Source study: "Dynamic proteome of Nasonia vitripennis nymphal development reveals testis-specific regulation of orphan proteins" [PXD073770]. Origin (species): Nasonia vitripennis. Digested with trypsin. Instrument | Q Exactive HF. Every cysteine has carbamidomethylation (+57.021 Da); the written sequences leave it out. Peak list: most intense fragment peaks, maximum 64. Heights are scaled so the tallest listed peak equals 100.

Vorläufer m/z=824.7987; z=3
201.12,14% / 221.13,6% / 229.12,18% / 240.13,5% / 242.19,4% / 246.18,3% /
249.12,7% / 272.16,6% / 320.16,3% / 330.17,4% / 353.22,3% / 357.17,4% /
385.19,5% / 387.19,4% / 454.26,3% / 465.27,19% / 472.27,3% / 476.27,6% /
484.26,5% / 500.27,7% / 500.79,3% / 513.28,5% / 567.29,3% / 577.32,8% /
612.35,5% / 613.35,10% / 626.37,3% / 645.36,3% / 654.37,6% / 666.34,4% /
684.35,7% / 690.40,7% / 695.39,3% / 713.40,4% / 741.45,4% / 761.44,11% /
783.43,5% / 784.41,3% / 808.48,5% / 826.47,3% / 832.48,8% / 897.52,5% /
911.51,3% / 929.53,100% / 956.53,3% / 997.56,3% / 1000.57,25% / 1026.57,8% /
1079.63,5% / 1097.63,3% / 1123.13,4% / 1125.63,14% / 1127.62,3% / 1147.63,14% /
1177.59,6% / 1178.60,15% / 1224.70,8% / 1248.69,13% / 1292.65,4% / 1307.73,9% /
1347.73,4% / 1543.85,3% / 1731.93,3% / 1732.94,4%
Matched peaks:
  246.18 y2
  476.27 y4
  577.32 y5
  690.40 y6
  761.44 y7
  832.48 y8
  929.53 y9
  465.27 y9^2
  1000.57 y10
  500.79 y10^2
  1147.63 y11
  1248.69 y12
  1731.93 y17
  229.12 b2
  330.17 b3
  387.19 b4
  500.27 b5
  613.35 b6
  741.45 b7
  1026.57 b10
  1125.63 b11
  1224.70 b12
  1543.85 b15
  911.51 y9-H2O
  1307.73 b13-H2O
  654.37 b13-H2O^2
  201.12 a2
  472.27 a5
  221.13 internal TF-CO
  240.13 internal APA
  242.19 internal LK
  249.12 internal TF
  272.16 internal TGI
  320.16 internal TFA
  353.22 internal PAAL
  385.19 internal PGMV
  454.26 internal PAALT
  484.26 internal PGMVV
  1732.94 y17+i
Peptide candidates:
1) VETGILKPGMVVTFAPAALTTEVK [99%]
Mods: none; Calculated monoisotopic mass: 2471.3709 Da; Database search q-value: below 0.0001; Source protein: Elongation factor 1-alpha (100114989, A0A7M7G2S6); Position in protein: 267-290; Taxon: Nasonia vitripennis; Precursor neutral mass: 2471.374 Da